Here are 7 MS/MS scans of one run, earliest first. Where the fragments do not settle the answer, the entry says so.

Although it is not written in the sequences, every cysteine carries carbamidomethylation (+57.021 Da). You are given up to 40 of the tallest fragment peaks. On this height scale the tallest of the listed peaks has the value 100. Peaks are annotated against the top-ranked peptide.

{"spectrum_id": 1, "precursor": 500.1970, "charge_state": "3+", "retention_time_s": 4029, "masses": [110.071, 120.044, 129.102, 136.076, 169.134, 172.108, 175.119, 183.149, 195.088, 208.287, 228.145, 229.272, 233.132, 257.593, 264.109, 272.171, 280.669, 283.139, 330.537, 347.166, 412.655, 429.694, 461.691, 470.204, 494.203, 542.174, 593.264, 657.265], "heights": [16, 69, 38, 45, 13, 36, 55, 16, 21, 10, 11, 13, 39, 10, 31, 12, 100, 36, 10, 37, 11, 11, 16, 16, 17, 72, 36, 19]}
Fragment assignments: y1 = 175.119, y3 = 347.166, y4 = 494.203, y5 = 657.265, y8(2+) = 470.204, b2 = 195.088, y5-CH4SO = 593.264, y8-NH3(2+) = 461.691, b3-H3PO4 = 264.109, b5-H2O = 542.174, b8-H2O(2+) = 412.655, PGQ internal = 283.139, imm(H) = 110.071, imm(Y) = 136.076
First choice: GHS[+79.9663]PTPGQYM[+15.9949]GDR
How sure: probable
PTMs: phosphorylation on S3 and oxidation on M10; Precursor error: -1.1 ppm; Matched intensity: 53%; Backbone bonds with an ion: 6 of 12; Measured neutral mass: 1497.569 Da

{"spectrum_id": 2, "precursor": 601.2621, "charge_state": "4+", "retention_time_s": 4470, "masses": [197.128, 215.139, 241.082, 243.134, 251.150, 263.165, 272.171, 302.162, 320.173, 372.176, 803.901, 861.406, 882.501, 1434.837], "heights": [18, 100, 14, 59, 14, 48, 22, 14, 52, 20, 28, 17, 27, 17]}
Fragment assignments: y2 = 272.171, y4(2+) = 263.165, b2 = 243.134, b3 = 372.176, a2 = 215.139
First choice: IEELDENS[+79.9663]DTDLQKS[+79.9663]PRPR
How sure: uncertain
Other contenders: IEELDENSDT[+79.9663]DLQKS[+79.9663]PRPR (outside chance)
The fragments leave the site open.
Measured neutral mass: 2401.019 Da

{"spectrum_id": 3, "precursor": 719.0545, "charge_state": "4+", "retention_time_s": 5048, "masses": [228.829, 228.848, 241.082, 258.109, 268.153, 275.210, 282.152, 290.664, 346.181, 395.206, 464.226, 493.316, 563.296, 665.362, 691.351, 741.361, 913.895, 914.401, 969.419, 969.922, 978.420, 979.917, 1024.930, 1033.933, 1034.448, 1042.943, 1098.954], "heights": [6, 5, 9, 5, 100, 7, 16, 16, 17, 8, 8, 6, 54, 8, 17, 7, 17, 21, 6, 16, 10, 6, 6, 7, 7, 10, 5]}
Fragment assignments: y2 = 275.210, y4 = 493.316, y6 = 665.362, y13(2+) = 741.361, y16(2+) = 913.895, y17(2+) = 978.420, y18(2+) = 1042.943, b4 = 395.206, y17-H2O(2+) = 969.419, y17-NH3(2+) = 969.922, y18-H2O(2+) = 1033.933, y18-NH3(2+) = 1034.448, b5-H3PO4 = 464.226, b6-H3PO4 = 563.296, b6-H3PO4(2+) = 282.152, b7-H3PO4 = 691.351, b7-H3PO4(2+) = 346.181, QE internal = 258.109, y16(2+) isotope = 914.401
First choice: HSVAS[+79.9663]VQEEDDDDDEKSELGDFAKK
How sure: favoured
Other contenders: HS[+79.9663]VASVQEEDDDDDEKSELGDFAKK (outside chance)
The fragments leave the site open.
Measured neutral mass: 2872.189 Da

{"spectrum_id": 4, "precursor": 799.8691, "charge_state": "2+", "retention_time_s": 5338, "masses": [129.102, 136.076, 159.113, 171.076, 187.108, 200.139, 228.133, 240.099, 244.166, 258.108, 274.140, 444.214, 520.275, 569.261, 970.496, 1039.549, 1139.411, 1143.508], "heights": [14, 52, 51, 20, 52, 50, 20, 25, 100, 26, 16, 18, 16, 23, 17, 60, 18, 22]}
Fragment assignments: y2 = 244.166, y10(2+) = 569.261, b2 = 187.108, b3 = 274.140, y1-H2O = 129.102, y10-H3PO4 = 1039.549, y10-H3PO4(2+) = 520.275, b5-H2O = 444.214, a2 = 159.113, NI-CO internal = 200.139, NI internal = 228.133
First choice: SVSTSPS[+79.9663]SVTDNIPK
How sure: uncertain
Other contenders: SVSTSPSS[+79.9663]VTDNIPK (outside chance); SVSTSPSSVT[+79.9663]DNIPK (outside chance)
The fragments leave the site open.
Measured neutral mass: 1597.724 Da

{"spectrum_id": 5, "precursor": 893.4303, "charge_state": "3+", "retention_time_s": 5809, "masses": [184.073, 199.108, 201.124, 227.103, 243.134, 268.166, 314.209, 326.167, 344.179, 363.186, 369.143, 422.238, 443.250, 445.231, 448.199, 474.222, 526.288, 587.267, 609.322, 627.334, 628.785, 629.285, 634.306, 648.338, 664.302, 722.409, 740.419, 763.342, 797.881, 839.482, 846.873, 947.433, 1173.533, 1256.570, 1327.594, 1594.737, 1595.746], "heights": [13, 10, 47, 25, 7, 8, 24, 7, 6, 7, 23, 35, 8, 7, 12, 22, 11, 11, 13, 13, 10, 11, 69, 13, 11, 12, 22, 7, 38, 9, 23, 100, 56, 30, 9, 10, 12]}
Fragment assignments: y3 = 363.186, y6 = 634.306, y7 = 763.342, y9 = 947.433, y9(2+) = 474.222, y11 = 1173.533, y11(2+) = 587.267, y16(2+) = 846.873, b2 = 201.124, b3 = 314.209, b4 = 443.250, y12-H3PO4 = 1256.570, y12-H3PO4(2+) = 628.785, y13-H3PO4 = 1327.594, y13-H3PO4(2+) = 664.302, y16-H3PO4 = 1594.737, y16-H3PO4(2+) = 797.881, b5-H2O = 526.288, b6-H2O = 627.334, b7-H2O = 740.419, b8-H2O = 839.482, EP-CO internal = 199.108, EP internal = 227.103, IE internal = 243.134, PAV internal = 268.166, IET internal = 344.179, IETT internal = 445.231, y12-H3PO4(2+) isotope = 629.285, y16-H3PO4 isotope = 1595.746
First choice: TVIETTIVEPAVAT[+79.9663]PEPSEPSSSEK
How sure: probable
PTMs: phosphorylation on T14; Precursor error: +2.5 ppm; Matched intensity: 83%; Backbone bonds with an ion: 9 of 24; Measured neutral mass: 2677.269 Da

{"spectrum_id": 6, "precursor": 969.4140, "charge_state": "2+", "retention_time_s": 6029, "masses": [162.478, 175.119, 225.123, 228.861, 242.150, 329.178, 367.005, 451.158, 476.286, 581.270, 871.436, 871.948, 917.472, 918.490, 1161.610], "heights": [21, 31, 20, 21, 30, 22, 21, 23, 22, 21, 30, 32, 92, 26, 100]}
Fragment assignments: y1 = 175.119, y4 = 476.286, y9 = 917.472, y11 = 1161.610
First choice: SGAGS[+79.9663]GLS[+79.9663]PFGQNAASTIR
How sure: outside chance
Other contenders: S[+79.9663]GAGSGLS[+79.9663]PFGQNAASTIR (outside chance)
The fragments leave the site open.
Measured neutral mass: 1936.813 Da

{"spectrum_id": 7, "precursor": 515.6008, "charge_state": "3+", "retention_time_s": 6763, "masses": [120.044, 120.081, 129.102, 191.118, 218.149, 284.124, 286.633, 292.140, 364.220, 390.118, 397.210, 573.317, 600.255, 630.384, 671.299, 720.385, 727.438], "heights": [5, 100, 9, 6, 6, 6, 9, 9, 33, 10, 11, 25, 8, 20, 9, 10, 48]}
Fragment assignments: y2 = 218.149, y6 = 630.384, y7 = 727.438, y7(2+) = 364.220, b3 = 390.118, b5 = 600.255, b6 = 671.299, y1-H2O = 129.102, b3-H3PO4 = 292.140, b6-H3PO4 = 573.317, b7-H3PO4 = 720.385, PGE internal = 284.124, PGEL internal = 397.210, imm(F) = 120.081
First choice: AHT[+79.9663]PIAFPGELLAK
How sure: probable
PTMs: phosphorylation on T3; Precursor error: +0.4 ppm; Matched intensity: 94%; Backbone bonds with an ion: 6 of 13; Measured neutral mass: 1543.781 Da

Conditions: The biological material was derived from Caenorhabditis elegans. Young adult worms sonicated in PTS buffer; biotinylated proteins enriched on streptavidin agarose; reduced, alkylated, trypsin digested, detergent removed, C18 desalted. Digested with trypsin. Fragmentation was carried out by HCD, with Q Exactive HF as the instrument.